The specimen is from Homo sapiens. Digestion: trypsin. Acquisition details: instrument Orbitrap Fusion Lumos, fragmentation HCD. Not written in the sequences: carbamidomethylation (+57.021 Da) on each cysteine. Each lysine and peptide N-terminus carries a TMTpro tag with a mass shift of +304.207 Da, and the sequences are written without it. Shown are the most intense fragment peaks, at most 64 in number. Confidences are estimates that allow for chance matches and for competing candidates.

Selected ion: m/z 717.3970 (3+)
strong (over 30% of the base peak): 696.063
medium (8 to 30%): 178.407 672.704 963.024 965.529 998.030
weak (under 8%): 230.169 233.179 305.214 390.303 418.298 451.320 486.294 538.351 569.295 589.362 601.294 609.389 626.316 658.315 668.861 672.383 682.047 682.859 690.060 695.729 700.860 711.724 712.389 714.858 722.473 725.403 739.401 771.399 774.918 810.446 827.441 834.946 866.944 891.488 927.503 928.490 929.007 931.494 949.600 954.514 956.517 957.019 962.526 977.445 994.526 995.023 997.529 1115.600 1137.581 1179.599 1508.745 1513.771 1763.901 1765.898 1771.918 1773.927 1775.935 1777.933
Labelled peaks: nothing assigned
Top candidate: not identified
Observed mass: 2149.169 Da